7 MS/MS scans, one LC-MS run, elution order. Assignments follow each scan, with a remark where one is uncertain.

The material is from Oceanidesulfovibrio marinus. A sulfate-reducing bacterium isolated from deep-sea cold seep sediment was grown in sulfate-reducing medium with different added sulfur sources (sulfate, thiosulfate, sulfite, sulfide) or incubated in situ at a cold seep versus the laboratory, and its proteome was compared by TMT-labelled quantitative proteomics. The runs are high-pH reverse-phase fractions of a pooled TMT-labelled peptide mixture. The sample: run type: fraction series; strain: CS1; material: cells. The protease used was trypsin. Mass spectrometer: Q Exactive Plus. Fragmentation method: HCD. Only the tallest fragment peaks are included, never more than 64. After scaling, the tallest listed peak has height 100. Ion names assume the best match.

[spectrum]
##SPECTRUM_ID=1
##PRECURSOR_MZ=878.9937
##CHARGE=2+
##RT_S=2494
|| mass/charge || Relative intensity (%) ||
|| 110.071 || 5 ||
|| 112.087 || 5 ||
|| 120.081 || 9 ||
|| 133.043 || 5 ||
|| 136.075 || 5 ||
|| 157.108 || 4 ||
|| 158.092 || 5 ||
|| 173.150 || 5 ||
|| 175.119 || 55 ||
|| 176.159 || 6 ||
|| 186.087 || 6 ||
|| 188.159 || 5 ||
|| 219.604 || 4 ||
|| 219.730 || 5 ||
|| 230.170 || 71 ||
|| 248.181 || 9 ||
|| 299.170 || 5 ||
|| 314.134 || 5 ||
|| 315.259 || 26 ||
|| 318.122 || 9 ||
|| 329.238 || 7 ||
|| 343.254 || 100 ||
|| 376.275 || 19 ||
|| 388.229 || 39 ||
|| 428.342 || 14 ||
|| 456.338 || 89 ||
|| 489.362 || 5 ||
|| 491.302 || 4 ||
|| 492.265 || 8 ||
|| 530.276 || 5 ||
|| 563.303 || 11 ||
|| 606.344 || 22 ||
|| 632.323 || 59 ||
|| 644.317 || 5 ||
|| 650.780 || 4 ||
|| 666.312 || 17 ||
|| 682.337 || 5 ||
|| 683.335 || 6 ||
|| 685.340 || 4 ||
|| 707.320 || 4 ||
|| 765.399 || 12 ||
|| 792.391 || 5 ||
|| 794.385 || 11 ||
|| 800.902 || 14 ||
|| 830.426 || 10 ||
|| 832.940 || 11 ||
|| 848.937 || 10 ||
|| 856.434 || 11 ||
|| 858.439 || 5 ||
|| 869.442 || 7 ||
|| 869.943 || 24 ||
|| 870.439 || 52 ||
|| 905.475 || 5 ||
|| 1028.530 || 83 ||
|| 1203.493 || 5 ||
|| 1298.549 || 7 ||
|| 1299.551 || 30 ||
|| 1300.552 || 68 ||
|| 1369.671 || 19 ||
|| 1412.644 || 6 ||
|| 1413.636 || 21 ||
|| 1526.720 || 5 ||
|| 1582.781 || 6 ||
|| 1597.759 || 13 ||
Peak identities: {"175.12": "y1", "530.28": "b3", "644.32": "b4", "157.11": "y1-H2O", "158.09": "y1-NH3", "112.09": "imm. R-NH3", "230.17": "whole tag"}
Possible peptides: {"(+229.16)-GNENIETLVAGGVVR": 0.60, "something unlisted": 0.40}
Measured neutral mass: 1755.973 Da

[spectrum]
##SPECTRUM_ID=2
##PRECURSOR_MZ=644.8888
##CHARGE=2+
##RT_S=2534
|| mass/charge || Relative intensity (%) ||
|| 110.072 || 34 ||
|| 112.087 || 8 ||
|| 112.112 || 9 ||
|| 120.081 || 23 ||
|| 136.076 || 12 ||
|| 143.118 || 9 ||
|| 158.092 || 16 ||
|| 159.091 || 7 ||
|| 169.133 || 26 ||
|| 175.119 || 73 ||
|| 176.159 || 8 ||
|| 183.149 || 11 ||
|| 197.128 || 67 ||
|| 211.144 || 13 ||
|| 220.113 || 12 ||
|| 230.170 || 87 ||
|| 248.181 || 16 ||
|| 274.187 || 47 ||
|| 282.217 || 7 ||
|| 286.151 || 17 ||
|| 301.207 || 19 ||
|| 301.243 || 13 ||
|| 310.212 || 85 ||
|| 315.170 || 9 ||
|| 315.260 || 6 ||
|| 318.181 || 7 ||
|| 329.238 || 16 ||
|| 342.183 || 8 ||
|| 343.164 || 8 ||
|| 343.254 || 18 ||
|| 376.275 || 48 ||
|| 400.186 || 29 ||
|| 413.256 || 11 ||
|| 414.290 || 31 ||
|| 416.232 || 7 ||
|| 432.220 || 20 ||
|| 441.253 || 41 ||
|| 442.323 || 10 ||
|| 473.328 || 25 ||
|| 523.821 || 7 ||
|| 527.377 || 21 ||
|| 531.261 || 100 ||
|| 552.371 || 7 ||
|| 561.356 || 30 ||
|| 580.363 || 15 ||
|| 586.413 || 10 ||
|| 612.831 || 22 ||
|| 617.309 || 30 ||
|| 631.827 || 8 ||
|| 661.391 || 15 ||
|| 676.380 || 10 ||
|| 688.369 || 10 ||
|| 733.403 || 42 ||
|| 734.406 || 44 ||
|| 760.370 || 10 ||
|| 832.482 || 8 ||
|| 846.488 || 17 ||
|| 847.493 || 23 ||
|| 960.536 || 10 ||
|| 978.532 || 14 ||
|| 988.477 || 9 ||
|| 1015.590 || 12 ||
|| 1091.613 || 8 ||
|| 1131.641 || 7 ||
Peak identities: {"175.12": "y1", "274.19": "y2", "960.54": "y8", "329.24": "b1", "442.32": "b2", "1015.59": "b7", "158.09": "y1-NH3", "301.24": "a1", "112.09": "imm. R-NH3", "230.17": "whole tag"}
Possible peptides: {"(+229.16)-VLETLTEVR": 0.90}
Chemical formula: C54[13C]4H102N13[15N]O18
From protein: Chaperone protein ClpB (clpB, A0ABX6NDD3)
Measured neutral mass: 1287.763 Da

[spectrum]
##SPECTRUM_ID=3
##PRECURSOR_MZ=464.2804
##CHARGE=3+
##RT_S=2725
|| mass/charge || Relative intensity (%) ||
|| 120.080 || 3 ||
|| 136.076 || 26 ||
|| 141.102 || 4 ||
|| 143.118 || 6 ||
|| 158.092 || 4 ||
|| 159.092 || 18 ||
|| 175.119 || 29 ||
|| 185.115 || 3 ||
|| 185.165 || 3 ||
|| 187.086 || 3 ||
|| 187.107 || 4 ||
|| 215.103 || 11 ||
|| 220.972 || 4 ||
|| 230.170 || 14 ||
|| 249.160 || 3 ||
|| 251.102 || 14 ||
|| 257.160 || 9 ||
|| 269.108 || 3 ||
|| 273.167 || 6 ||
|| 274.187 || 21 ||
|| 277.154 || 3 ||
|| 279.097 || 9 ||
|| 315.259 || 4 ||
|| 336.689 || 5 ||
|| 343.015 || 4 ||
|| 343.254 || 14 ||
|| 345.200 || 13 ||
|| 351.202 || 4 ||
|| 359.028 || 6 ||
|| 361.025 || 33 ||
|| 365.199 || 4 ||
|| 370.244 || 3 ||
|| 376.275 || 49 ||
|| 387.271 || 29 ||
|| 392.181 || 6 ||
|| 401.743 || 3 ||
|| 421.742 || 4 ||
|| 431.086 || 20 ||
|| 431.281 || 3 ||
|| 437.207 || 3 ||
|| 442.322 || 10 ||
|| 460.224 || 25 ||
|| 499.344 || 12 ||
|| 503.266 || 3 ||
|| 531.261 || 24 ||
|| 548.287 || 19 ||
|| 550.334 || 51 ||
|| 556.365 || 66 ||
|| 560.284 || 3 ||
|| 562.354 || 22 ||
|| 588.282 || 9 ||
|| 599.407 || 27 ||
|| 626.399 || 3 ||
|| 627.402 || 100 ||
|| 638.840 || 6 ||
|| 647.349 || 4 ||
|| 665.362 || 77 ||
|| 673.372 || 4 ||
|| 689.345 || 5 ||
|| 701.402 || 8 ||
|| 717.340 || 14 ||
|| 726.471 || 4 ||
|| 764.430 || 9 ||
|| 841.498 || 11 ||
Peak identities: {"175.12": "y1", "274.19": "y2", "387.27": "y3", "550.33": "y4", "665.36": "y5", "764.43": "y6", "343.25": "b1", "442.32": "b2", "499.34": "b3", "556.37": "b4", "627.40": "b5", "726.47": "b6", "841.50": "b7", "158.09": "y1-NH3", "257.16": "y2-NH3", "370.24": "y3-NH3", "647.35": "y5-H2O", "315.26": "a1", "599.41": "a5", "187.11": "internal-VD-CO", "215.10": "internal-VD", "249.16": "internal-YL-CO", "251.10": "internal-DY-CO", "277.15": "internal-YL", "279.10": "internal-DY", "392.18": "internal-DYL", "136.08": "imm. Y", "230.17": "whole tag"}
Possible peptides: {"(+229.16)-LVGGAVDYLVR": 0.99}
Chemical formula: C61[13C]4H108N15[15N]O17
From protein: 6,7-dimethyl-8-ribityllumazine synthase (ribH, A0ABX6NGA3)
Measured neutral mass: 1389.819 Da

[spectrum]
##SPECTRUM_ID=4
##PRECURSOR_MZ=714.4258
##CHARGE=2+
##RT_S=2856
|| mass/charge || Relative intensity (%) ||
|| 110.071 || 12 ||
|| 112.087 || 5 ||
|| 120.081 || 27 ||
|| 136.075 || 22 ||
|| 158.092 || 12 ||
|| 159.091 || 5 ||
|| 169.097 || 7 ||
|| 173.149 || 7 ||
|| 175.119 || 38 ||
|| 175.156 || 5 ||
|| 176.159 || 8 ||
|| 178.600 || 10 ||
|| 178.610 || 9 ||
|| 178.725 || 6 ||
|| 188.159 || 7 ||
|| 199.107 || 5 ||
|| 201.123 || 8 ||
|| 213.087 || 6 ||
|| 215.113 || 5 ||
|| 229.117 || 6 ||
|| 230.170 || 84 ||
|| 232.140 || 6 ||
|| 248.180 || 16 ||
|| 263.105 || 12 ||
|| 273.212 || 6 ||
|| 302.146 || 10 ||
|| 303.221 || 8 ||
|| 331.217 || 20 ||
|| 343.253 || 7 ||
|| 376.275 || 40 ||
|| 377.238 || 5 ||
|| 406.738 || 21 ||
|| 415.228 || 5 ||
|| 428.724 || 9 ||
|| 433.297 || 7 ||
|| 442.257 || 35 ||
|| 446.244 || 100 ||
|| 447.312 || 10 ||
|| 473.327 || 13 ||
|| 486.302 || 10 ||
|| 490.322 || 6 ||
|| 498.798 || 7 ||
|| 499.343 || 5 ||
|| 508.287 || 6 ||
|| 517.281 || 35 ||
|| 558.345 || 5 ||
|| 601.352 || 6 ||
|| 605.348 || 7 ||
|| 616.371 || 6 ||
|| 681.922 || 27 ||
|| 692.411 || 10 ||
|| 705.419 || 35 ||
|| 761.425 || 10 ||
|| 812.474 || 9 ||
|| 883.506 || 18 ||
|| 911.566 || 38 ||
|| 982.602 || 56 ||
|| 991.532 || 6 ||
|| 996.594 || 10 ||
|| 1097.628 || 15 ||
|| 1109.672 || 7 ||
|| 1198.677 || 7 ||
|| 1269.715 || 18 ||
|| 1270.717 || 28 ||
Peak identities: {"175.12": "y1", "232.14": "y2", "616.37": "y6", "911.57": "y9", "982.60": "y10", "1097.63": "y11", "331.22": "b1", "446.24": "b2", "517.28": "b3", "812.47": "b6", "883.51": "b7", "996.59": "b8", "1109.67": "b9", "158.09": "y1-NH3", "215.11": "y2-NH3", "302.15": "y3-NH3", "415.23": "y4-NH3", "303.22": "a1", "705.42": "p-H2O(2+)", "169.10": "internal-AP", "201.12": "internal-LS", "112.09": "imm. R-NH3", "230.17": "whole tag"}
Possible peptides: {"(+229.16)-TDAPVVALLSGR": 0.99}
Chemical formula: C60[13C]4H111N16[15N]O19
From protein: Hydroxyectoine utilization dehydratase EutB (eutB, A0ABX6NH56)
Measured neutral mass: 1426.837 Da

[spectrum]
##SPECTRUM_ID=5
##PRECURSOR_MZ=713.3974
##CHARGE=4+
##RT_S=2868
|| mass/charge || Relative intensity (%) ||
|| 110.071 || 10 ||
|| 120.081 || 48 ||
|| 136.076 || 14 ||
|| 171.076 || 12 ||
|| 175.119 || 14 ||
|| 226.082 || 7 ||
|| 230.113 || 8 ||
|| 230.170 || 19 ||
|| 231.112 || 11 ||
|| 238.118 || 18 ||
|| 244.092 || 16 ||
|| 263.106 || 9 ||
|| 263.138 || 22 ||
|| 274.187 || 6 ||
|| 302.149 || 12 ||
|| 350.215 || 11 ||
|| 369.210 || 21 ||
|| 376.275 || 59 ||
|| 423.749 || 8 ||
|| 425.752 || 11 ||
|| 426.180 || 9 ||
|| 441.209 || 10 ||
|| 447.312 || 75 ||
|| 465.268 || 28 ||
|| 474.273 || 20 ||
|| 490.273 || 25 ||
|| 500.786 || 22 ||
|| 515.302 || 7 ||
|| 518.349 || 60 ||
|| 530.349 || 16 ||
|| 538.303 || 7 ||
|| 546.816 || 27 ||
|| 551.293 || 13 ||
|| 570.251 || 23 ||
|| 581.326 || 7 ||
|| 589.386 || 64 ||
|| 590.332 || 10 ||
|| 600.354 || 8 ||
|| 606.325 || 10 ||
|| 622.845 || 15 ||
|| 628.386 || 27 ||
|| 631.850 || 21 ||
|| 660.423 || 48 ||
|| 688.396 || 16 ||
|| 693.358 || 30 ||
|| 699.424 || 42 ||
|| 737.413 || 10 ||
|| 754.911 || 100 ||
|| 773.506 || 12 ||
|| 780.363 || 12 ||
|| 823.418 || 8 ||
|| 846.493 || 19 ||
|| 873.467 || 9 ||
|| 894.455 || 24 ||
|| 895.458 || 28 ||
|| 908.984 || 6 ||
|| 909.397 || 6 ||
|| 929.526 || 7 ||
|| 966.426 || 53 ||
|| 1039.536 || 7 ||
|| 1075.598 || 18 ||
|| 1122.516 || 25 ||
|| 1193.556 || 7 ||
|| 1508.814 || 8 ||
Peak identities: {"376.28": "y1", "447.31": "y2", "518.35": "y3", "589.39": "y4", "660.42": "y5", "773.51": "y6", "600.35": "b4", "737.41": "b5", "369.21": "b5(2+)", "425.75": "b6(2+)", "490.27": "b7(2+)", "546.82": "b8(2+)", "590.33": "b9(2+)", "1508.81": "b12", "754.91": "b12(2+)", "1039.54": "b18(2+)", "581.33": "b9-H2O(2+)", "631.85": "b10-H2O(2+)", "688.40": "b11-H2O(2+)", "873.47": "b15-H2O(2+)", "908.98": "b16-H2O(2+)", "226.08": "internal-NE-H2O", "230.11": "internal-GTA", "244.09": "internal-NE", "441.21": "internal-PGTAN", "570.25": "internal-PGTANE", "110.07": "imm. H", "230.17": "whole tag"}
Possible peptides: {"(+229.16)-EGALHIELSTIDPGTANELAAAAK(+229.16)": 0.99}
Chemical formula: C119[13C]8H210N30[15N]2O41
From protein: NAD(P)-dependent oxidoreductase (DQK91_14375, A0A6P1ZEQ8)
Measured neutral mass: 2849.560 Da

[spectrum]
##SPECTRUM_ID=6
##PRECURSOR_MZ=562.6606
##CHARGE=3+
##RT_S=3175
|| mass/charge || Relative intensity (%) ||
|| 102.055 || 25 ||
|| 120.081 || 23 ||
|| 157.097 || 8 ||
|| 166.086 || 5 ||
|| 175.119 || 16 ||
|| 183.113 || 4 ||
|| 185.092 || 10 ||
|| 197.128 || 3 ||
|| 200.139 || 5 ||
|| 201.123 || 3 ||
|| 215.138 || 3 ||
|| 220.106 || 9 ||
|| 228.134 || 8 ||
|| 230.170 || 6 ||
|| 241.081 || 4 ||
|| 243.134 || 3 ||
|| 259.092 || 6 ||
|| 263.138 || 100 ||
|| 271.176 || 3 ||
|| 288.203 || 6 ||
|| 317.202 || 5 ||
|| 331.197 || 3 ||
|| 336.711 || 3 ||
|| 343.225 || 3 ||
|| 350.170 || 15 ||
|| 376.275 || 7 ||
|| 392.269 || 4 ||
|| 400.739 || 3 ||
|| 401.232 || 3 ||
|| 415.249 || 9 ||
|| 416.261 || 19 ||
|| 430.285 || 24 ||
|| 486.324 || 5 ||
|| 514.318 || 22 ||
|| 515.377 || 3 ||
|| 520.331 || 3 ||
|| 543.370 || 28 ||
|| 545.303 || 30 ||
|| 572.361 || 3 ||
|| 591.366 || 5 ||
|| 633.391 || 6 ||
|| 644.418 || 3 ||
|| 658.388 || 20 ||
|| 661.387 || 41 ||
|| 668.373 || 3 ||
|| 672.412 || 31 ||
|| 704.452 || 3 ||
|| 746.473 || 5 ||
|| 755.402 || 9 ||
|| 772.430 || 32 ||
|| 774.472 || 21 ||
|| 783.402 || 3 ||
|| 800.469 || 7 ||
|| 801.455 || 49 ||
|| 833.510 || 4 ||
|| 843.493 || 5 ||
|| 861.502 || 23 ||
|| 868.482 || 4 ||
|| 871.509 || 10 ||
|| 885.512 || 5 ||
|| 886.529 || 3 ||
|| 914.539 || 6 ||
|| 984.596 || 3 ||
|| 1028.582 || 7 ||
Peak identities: {"175.12": "y1", "288.20": "y2", "416.26": "y3", "545.30": "y4", "658.39": "y5", "772.43": "y6", "885.51": "y7", "317.20": "b1", "430.29": "b2", "543.37": "b3", "672.41": "b4", "801.46": "b5", "914.54": "b6", "1028.58": "b7", "271.18": "y2-NH3", "755.40": "y6-NH3", "868.48": "y7-NH3", "515.38": "a3", "644.42": "a4", "102.06": "imm. E", "230.17": "whole tag"}
Possible peptides: {"(+229.16)-SLLEELNLEQLR": 0.99}
Chemical formula: C71[13C]4H129N18[15N]O24
From protein: DNA-directed RNA polymerase subunit beta' (rpoC, A0A6P1ZI03)
Measured neutral mass: 1684.960 Da

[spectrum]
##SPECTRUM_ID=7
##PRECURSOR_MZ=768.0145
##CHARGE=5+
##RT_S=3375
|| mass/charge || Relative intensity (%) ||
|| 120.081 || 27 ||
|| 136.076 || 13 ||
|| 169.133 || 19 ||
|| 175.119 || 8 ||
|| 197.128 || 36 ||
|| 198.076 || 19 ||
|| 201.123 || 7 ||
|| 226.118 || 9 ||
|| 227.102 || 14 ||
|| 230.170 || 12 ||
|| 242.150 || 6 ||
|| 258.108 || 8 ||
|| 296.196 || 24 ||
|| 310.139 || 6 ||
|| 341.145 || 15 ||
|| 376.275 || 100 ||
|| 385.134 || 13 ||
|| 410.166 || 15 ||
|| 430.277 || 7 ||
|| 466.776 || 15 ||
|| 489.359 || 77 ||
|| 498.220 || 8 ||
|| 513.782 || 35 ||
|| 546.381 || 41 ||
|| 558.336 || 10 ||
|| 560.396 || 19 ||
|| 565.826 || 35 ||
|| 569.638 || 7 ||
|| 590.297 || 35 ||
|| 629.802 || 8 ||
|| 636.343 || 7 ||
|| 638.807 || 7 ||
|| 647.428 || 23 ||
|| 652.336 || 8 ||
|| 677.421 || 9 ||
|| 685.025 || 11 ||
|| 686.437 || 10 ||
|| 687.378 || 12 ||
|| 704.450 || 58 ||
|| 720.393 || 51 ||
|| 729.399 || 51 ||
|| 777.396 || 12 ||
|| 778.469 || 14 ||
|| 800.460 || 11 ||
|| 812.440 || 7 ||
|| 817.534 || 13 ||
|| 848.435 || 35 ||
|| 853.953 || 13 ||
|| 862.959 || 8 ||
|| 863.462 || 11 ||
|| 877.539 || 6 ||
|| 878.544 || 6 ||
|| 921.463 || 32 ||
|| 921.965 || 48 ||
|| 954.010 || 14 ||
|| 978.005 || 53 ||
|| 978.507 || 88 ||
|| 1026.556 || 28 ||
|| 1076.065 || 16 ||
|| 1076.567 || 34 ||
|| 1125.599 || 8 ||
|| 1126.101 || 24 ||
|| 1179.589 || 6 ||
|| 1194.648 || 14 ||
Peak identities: {"175.12": "y1", "430.28": "y4", "558.34": "y5", "687.38": "y6", "800.46": "y7", "1026.56": "y9", "513.78": "y9(2+)", "1194.65": "y11", "466.78": "b4(2+)", "565.83": "b6(2+)", "720.39": "b9(2+)", "812.44": "b11(2+)", "862.96": "b12(2+)", "853.95": "b12-H2O(2+)", "954.01": "b14-H2O(2+)", "310.14": "internal-PPD", "498.22": "internal-PDPST", "120.08": "imm. F", "230.17": "whole tag", "863.46": "b12(2+)+i"}
Possible peptides: {"(+229.16)-TEK(+229.16)DPTPPDPSTISLFLQESPAPELEQAALR": 0.90}
Chemical formula: C165[13C]8H277N39[15N]2O56
From protein: Probable cytosol aminopeptidase (pepA, A0ABX6NJZ2)
Measured neutral mass: 3835.036 Da
Probable co-eluting peptide: (+229.16)-EAFAEAPQDSFVTMGIK(+229.16), charge 3, m/z 767.07; its peaks: y1 376.28, y2 489.36, y3 546.38, y4 677.42, b5 777.40, y5 778.47, b6 848.44, y6 877.54